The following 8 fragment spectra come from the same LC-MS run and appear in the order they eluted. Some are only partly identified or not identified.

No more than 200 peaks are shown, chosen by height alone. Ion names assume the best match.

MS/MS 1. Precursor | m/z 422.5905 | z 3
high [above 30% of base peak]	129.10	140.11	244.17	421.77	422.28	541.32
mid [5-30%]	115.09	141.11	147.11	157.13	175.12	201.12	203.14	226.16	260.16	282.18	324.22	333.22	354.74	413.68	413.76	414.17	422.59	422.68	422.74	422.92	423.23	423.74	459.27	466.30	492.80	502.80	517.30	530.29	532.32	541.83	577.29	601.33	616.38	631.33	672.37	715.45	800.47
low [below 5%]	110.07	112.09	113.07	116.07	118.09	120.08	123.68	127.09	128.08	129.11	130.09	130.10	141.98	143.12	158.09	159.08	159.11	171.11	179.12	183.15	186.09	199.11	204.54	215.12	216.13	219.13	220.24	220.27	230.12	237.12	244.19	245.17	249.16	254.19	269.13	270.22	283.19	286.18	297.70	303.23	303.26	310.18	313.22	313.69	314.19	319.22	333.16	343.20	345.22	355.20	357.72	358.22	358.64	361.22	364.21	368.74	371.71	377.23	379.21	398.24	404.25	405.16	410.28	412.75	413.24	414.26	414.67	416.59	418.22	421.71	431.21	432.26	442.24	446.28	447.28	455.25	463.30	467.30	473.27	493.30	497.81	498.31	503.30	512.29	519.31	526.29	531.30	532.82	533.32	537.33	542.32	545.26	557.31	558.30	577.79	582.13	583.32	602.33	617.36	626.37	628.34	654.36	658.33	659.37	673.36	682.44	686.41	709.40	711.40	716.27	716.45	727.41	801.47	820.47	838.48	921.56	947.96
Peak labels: 147.11 [y_1] | 244.17 [y_2] | 345.22 [y_3] | 473.27 [y_5] | 530.29 [y_6] | 601.33 [y_7] | 672.37 [y_8] | 800.47 [y_9] | 492.80 [y_10++] | 541.32 [y_11++] | 361.22 [y_11+++] | 282.18 [b_2] | 466.30 [b_3] | 297.70 [b_4++] | 333.22 [b_5++] | 368.74 [b_6++] | 921.56 [b_9] | 129.10 [y_1-H2O] | 130.09 [y_1-NH3] | 226.16 [y_2-H2O] | 398.24 [y_4-H2O] | 512.29 [y_6-H2O] | 583.32 [y_7-H2O] | 654.36 [y_8-H2O] | 532.32 [y_11-H2O++] | 324.22 [b_5-H2O++] | 502.80 [b_10-H2O++] | 157.13 [a_1] | 254.19 [a_2] | 416.59 [parent-H2O+++] | 422.59 [parent+++] | 186.09 [int(AGG)] | 230.12 [int(GAT)] | 410.28 [int(PK[Propionyl]K)] | 245.17 [y_2 M+1] | 283.19 [b_2 M+1] | 422.92 [parent+++ M+1] | 493.30 [y_10++ M+1] | 503.30 [b_10-H2O++ M+1] | 532.82 [y_11-H2O++ M+1] | 533.32 [y_11-H2O++ M+2] | 541.83 [y_11++ M+1] | 602.33 [y_7 M+1] | 801.47 [y_9 M+1]
Sequences that fit:
* K[Propionyl]PK[Propionyl]KAAGGATPK | likely
* K[Propionyl]PKK[Propionyl]AAGGATPK | unlikely
Protein match: Histone H1.2 (H1-2, P16403)

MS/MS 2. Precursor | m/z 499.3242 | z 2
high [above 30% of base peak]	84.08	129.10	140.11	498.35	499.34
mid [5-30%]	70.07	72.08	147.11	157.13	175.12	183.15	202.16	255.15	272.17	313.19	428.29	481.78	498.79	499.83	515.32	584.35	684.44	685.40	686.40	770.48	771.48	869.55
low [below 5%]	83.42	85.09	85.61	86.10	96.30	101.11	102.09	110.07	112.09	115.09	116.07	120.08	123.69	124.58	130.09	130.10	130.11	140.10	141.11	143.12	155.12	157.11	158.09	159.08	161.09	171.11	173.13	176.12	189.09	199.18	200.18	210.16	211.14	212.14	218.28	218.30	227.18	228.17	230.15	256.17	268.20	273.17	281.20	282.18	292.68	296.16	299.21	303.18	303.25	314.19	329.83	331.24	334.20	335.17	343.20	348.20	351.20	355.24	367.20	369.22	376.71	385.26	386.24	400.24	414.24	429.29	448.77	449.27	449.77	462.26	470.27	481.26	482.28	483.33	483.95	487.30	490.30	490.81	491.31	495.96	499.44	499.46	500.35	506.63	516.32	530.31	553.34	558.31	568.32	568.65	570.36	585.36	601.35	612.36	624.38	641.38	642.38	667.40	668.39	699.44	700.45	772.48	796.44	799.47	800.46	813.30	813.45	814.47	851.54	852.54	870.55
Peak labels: 147.11 [y_1] | 515.32 [y_5] | 699.44 [y_6] | 869.55 [y_8] | 299.21 [b_3] | 483.33 [b_4] | 851.54 [b_8] | 129.10 [y_1-H2O] | 130.09 [y_1-NH3] | 230.15 [y_2-H2O] | 281.20 [b_3-H2O] | 282.18 [b_3-NH3] | 101.11 [a_1] | 490.81 [parent-NH3++] | 70.07 [imm(P)] | 72.08 [imm(V)] | 84.08 [imm(K-NH3)] | 86.10 [imm(L/I)] | 85.09 [imm(K-NH3) M+1] | 130.11 [y_1-H2O M+1] | 491.31 [parent-NH3++ M+1] | 516.32 [y_5 M+1] | 700.45 [y_6 M+1] | 852.54 [b_8 M+1] | 870.55 [y_8 M+1]
Sequences that fit:
* KLGK[Propionyl]VAPTK | unlikely

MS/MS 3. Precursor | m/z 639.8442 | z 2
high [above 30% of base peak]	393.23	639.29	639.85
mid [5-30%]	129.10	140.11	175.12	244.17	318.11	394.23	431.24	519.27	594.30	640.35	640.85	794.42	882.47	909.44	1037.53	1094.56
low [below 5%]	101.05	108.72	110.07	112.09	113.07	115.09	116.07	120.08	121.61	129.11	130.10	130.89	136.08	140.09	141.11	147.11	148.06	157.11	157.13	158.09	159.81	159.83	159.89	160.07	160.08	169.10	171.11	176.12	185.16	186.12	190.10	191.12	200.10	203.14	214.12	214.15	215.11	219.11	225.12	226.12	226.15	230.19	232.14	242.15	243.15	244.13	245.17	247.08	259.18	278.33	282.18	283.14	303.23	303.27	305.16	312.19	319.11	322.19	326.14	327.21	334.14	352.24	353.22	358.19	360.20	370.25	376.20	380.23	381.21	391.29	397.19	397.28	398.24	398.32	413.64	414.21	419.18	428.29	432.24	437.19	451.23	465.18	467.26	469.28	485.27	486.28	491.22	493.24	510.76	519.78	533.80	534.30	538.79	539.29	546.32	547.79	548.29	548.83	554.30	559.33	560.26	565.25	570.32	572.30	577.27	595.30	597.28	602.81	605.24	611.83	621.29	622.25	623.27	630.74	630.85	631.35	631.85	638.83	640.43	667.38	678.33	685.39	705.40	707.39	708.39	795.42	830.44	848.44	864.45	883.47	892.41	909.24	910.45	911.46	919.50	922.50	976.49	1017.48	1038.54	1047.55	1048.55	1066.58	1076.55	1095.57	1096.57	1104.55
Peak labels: 175.12 [y_1] | 232.14 [y_2] | 360.20 [y_3] | 431.24 [y_4] | 594.30 [y_5] | 707.39 [y_6] | 794.42 [y_7] | 909.44 [y_8] | 1037.53 [y_9] | 519.27 [y_9++] | 1094.56 [y_10] | 547.79 [y_10++] | 242.15 [b_2] | 370.25 [b_3] | 485.27 [b_4] | 572.30 [b_5] | 685.39 [b_6] | 919.50 [b_8] | 1047.55 [b_9] | 157.11 [y_1-H2O] | 158.09 [y_1-NH3] | 215.11 [y_2-NH3] | 577.27 [y_5-NH3] | 892.41 [y_8-NH3] | 510.76 [y_9-NH3++] | 1076.55 [y_10-H2O] | 225.12 [b_2-NH3] | 352.24 [b_3-H2O] | 353.22 [b_3-NH3] | 467.26 [b_4-H2O] | 554.30 [b_5-H2O] | 667.38 [b_6-H2O] | 830.44 [b_7-H2O] | 157.13 [a_1] | 214.15 [a_2] | 630.85 [parent-H2O++] | 639.85 [parent++] | 186.12 [int(GK)] | 200.10 [int(AQ)] | 112.09 [imm(R-NH3)] | 129.11 [imm(R)] | 136.08 [imm(Y)] | 176.12 [y_1 M+1] | 243.15 [b_2 M+1] | 432.24 [y_4 M+1] | 486.28 [b_4 M+1] | 519.78 [y_9++ M+1] | 548.29 [y_10++ M+1] | 595.30 [y_5 M+1] | 631.35 [parent-H2O++ M+1] | 631.85 [parent-H2O++ M+2] | 640.35 [parent++ M+1] | 640.85 [parent++ M+2] | 708.39 [y_6 M+1] | 795.42 [y_7 M+1] | 910.45 [y_8 M+1] | 911.46 [y_8 M+2] | 1038.54 [y_9 M+1] | 1048.55 [b_9 M+1] | 1095.57 [y_10 M+1] | 1096.57 [y_10 M+2]
Sequences that fit:
* K[Propionyl]GKDSLYAQGR | possible
* [Propionyl]-KGKDSLYAQGR | possible
Protein match: Ribosomal protein eL42-like (RPL36AL, Q969Q0)

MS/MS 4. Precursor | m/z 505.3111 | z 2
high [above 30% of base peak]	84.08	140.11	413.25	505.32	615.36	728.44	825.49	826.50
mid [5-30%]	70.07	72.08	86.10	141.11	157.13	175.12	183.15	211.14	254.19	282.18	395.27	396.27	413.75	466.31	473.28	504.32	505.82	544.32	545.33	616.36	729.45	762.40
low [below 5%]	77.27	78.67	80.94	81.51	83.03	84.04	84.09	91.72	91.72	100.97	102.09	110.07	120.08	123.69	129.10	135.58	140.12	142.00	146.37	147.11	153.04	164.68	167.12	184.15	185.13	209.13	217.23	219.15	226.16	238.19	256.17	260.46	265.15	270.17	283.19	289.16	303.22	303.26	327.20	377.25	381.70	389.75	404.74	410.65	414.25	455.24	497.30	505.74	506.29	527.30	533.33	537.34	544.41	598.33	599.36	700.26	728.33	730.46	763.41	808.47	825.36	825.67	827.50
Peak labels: 175.12 [y_1] | 289.16 [y_2] | 473.28 [y_3] | 544.32 [y_4] | 615.36 [y_5] | 728.44 [y_6] | 825.49 [y_7] | 413.25 [y_7++] | 282.18 [b_2] | 395.27 [b_3] | 466.31 [b_4] | 537.34 [b_5] | 598.33 [y_5-NH3] | 808.47 [y_7-NH3] | 404.74 [y_7-NH3++] | 265.15 [b_2-NH3] | 377.25 [b_3-H2O] | 157.13 [a_1] | 254.19 [a_2] | 505.32 [parent++] | 183.15 [int(PL-CO)] | 185.13 [int(LA)] | 211.14 [int(PL)] | 256.17 [int(AK[Propionyl])] | 327.20 [int(AAK[Propionyl])] | 70.07 [imm(P)] | 86.10 [imm(L/I)] | 184.15 [int(PL-CO) M+1] | 283.19 [b_2 M+1] | 396.27 [b_3 M+1] | 413.75 [y_7++ M+1] | 414.25 [y_7++ M+2] | 505.82 [parent++ M+1] | 545.33 [y_4 M+1] | 616.36 [y_5 M+1] | 729.45 [y_6 M+1] | 826.50 [y_7 M+1] | 827.50 [y_7 M+2]
Sequences that fit:
* K[Propionyl]PLAAK[Propionyl]NR | likely
* [Propionyl]-KPLAAK[Propionyl]NR | unlikely
Protein match: Ras suppressor protein 1 (RSU1, Q15404)

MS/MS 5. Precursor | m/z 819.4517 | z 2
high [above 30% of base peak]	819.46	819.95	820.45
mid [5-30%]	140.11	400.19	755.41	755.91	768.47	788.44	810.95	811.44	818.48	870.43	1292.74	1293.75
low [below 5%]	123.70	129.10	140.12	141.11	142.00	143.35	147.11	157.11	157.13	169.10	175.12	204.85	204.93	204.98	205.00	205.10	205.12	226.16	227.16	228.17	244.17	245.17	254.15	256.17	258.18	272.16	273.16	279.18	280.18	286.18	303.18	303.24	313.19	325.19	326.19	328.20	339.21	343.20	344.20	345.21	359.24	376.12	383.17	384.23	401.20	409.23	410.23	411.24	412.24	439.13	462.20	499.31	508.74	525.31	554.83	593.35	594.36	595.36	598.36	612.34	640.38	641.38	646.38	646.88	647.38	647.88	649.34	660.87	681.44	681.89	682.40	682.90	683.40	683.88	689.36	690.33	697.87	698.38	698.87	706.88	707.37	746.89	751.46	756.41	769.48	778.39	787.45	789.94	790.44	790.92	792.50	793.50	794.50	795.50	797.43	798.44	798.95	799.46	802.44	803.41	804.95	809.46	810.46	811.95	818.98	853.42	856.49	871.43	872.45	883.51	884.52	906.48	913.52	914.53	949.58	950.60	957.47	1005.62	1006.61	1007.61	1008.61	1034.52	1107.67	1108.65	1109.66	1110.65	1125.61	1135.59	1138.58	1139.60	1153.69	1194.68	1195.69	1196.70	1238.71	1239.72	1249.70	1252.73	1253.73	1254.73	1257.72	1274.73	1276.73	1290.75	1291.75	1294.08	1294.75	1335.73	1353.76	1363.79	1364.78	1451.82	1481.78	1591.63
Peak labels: 147.11 [y_1] | 244.17 [y_2] | 681.44 [y_5] | 768.47 [y_6] | 883.51 [y_7] | 1238.71 [y_10] | 400.19 [b_4] | 755.41 [b_7] | 870.43 [b_8] | 957.47 [b_9] | 697.87 [b_12++] | 129.10 [y_1-H2O] | 226.16 [y_2-H2O] | 1335.73 [y_11-H2O] | 383.17 [b_4-NH3] | 689.36 [b_12-NH3++] | 810.46 [parent-H2O++] | 810.95 [parent-NH3++] | 819.46 [parent++] | 525.31 [int(SPK[Propionyl]R)] | 245.17 [y_2 M+1] | 401.20 [b_4 M+1] | 698.38 [b_12++ M+1] | 756.41 [b_7 M+1] | 769.48 [y_6 M+1] | 811.44 [parent-NH3++ M+1] | 811.95 [parent-NH3++ M+2] | 819.95 [parent++ M+1] | 871.43 [b_8 M+1] | 884.52 [y_7 M+1] | 1239.72 [y_10 M+1]
Sequences that fit:
* RAGDLLEDSPK[Propionyl]RPK | probable
Calculated mass: 1636.8897 Da
Matched intensity: 57%
Protein match: Hepatoma-derived growth factor (HDGF, P51858)
Order not shown by the fragments: R1-D4, L5-E7, P10-R12

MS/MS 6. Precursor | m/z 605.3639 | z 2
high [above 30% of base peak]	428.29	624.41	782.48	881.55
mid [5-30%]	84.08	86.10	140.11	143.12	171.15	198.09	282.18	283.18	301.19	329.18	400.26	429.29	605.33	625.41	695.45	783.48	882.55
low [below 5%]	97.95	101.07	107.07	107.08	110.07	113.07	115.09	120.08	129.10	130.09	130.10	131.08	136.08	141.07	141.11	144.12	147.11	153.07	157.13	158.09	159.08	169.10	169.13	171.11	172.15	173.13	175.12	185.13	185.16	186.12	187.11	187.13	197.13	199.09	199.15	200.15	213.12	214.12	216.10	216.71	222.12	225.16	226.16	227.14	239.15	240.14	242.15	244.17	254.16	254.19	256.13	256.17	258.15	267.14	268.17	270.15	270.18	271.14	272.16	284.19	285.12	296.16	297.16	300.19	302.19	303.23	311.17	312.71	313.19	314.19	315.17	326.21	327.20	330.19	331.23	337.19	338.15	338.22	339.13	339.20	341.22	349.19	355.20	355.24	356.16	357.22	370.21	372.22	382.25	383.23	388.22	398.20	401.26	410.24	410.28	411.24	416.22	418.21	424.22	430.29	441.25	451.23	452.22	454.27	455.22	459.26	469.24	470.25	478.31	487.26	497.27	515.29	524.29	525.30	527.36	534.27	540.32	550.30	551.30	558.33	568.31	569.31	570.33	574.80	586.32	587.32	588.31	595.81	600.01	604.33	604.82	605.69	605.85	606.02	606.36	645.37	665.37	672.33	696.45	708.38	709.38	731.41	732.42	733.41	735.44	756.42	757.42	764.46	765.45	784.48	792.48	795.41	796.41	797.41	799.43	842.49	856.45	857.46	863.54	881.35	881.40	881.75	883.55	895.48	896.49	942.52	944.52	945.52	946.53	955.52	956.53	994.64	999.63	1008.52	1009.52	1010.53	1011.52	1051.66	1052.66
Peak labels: 147.11 [y_1] | 331.23 [y_2] | 428.29 [y_3] | 527.36 [y_4] | 624.41 [y_5] | 695.45 [y_6] | 782.48 [y_7] | 881.55 [y_8] | 994.64 [y_9] | 1051.66 [y_10] | 159.08 [b_2] | 216.10 [b_3] | 329.18 [b_4] | 515.29 [b_6] | 586.32 [b_7] | 129.10 [y_1-H2O] | 130.09 [y_1-NH3] | 765.45 [y_7-NH3] | 383.23 [y_7-NH3++] | 863.54 [y_8-H2O] | 141.07 [b_2-H2O] | 198.09 [b_3-H2O] | 311.17 [b_4-H2O] | 410.24 [b_5-H2O] | 497.27 [b_6-H2O] | 568.31 [b_7-H2O] | 665.37 [b_8-H2O] | 131.08 [a_2] | 301.19 [a_4] | 558.33 [a_7] | 143.12 [int(GI-CO)] | 169.10 [int(AP)] | 169.13 [int(PV-CO)] | 171.11 [int(GI)] | 187.11 [int(VS)] | 197.13 [int(PV)] | 240.14 [int(VSA-H2O)] | 254.19 [int(PK[Propionyl]-CO)] | 256.13 [int(SAP)] | 258.15 [int(VSA)] | 268.17 [int(APV)] | 270.18 [int(GIV)] | 272.16 [int(TGI)] | 282.18 [int(PK[Propionyl])] | 300.19 [int(IVS)] | 355.20 [int(VSAP)] | 357.22 [int(GIVS)] | 478.31 [int(PVPK[Propionyl])] | 84.08 [imm(K-NH3)] | 86.10 [imm(L/I)] | 144.12 [int(GI-CO) M+1] | 199.09 [b_3-H2O M+1] | 302.19 [a_4 M+1] | 330.19 [b_4 M+1] | 411.24 [b_5-H2O M+1] | 429.29 [y_3 M+1] | 430.29 [y_3 M+2] | 587.32 [b_7 M+1] | 625.41 [y_5 M+1] | 696.45 [y_6 M+1] | 783.48 [y_7 M+1] | 784.48 [y_7 M+2] | 882.55 [y_8 M+1] | 883.55 [y_8 M+2] | 1052.66 [y_10 M+1]
Sequences that fit:
* GTGIVSAPVPK[Propionyl]K | probable
Calculated mass: 1208.7129 Da
Matched intensity: 64%
Protein match: Small ribosomal subunit protein uS5 (RPS2, P15880)
Order not shown by the fragments: G1-T2

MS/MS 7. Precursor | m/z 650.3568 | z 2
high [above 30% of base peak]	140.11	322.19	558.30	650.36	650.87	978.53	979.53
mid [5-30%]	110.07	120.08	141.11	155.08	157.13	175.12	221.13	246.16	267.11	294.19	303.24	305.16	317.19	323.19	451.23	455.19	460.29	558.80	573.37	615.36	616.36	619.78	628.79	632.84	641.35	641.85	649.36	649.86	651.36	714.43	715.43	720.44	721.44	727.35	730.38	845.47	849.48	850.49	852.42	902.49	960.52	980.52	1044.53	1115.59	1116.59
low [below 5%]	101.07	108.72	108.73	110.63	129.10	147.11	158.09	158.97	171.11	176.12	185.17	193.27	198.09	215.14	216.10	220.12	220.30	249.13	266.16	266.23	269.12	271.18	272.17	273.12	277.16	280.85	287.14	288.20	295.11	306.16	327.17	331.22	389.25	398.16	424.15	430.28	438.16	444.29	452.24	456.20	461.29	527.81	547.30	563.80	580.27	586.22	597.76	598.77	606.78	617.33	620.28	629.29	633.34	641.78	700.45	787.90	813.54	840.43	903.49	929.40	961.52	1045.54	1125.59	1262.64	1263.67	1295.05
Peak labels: 175.12 [y_1] | 288.20 [y_2] | 389.25 [y_3] | 460.29 [y_4] | 573.37 [y_5] | 720.44 [y_6] | 849.48 [y_7] | 978.53 [y_8] | 1115.59 [y_9] | 558.30 [y_9++] | 322.19 [b_2] | 451.23 [b_3] | 580.27 [b_4] | 727.35 [b_5] | 840.43 [b_6] | 1125.59 [b_9] | 158.09 [y_1-NH3] | 271.18 [y_2-NH3] | 960.52 [y_8-H2O] | 305.16 [b_2-NH3] | 157.13 [a_1] | 294.19 [a_2] | 641.35 [parent-H2O++] | 650.36 [parent++] | 215.14 [int(TI)] | 267.11 [int(HE)] | 110.07 [imm(H)] | 120.08 [imm(F)] | 176.12 [y_1 M+1] | 306.16 [b_2-NH3 M+1] | 323.19 [b_2 M+1] | 452.24 [b_3 M+1] | 461.29 [y_4 M+1] | 558.80 [y_9++ M+1] | 721.44 [y_6 M+1] | 850.49 [y_7 M+1] | 961.52 [y_8-H2O M+1] | 979.53 [y_8 M+1] | 1116.59 [y_9 M+1]
Sequences that fit:
* K[Propionyl]HEEFIATIR | probable
Calculated mass: 1298.6983 Da
Matched intensity: 56%
Protein match: Zinc finger C2HC domain-containing protein 1A (ZC2HC1A, Q96GY0)
Order not shown by the fragments: none

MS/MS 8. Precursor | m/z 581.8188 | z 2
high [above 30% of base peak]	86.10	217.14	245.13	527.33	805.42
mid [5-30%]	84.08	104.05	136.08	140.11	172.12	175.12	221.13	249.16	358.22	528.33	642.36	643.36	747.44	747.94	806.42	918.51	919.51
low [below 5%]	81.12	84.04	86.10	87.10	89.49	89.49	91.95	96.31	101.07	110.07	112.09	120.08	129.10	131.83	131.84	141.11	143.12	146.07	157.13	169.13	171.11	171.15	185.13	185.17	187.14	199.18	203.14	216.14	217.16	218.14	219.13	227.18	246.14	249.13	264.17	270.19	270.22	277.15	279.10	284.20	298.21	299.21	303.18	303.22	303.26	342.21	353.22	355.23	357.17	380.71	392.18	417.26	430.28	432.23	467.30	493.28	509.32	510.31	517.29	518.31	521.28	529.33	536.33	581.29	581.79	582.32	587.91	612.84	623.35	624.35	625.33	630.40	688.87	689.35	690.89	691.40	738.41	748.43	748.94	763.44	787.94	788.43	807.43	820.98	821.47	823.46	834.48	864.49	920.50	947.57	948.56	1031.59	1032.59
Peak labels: 175.12 [y_1] | 430.28 [y_3] | 527.33 [y_4] | 264.17 [y_4++] | 642.36 [y_5] | 805.42 [y_6] | 918.51 [y_7] | 1031.59 [y_8] | 245.13 [b_2] | 358.22 [b_3] | 521.28 [b_4] | 342.21 [y_2-NH3] | 509.32 [y_4-H2O] | 510.31 [y_4-NH3] | 625.33 [y_5-NH3] | 217.14 [a_2] | 493.28 [a_4] | 199.18 [int(LI-CO)] | 227.18 [int(LI)] | 249.16 [int(IY-CO)] | 277.15 [int(IY)] | 279.10 [int(YD)] | 353.22 [int(PAK[Propionyl])] | 392.18 [int(IYD)] | 86.10 [imm(L/I)] | 104.05 [imm(M)] | 112.09 [imm(R-NH3)] | 136.08 [imm(Y)] | 87.10 [imm(L/I) M+1] | 218.14 [a_2 M+1] | 246.14 [b_2 M+1] | 528.33 [y_4 M+1] | 643.36 [y_5 M+1] | 806.42 [y_6 M+1] | 807.43 [y_6 M+2] | 919.51 [y_7 M+1] | 920.50 [y_7 M+2] | 1032.59 [y_8 M+1]
Sequences that fit:
* MLIYDPAK[Propionyl]R | probable
Calculated mass: 1161.6216 Da
Matched intensity: 77%
Protein match: Cyclin-dependent kinase 1 (CDK1, P06493)
Order not shown by the fragments: A7-K8

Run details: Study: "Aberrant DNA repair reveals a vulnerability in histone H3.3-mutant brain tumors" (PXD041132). The sample is from Homo sapiens. Sample details: strain: U2OS; material: cells (histone gel bands from total extract). Enzyme used for proteolysis: trypsin. Fragment spectra were generated by HCD and measured on Q Exactive HF.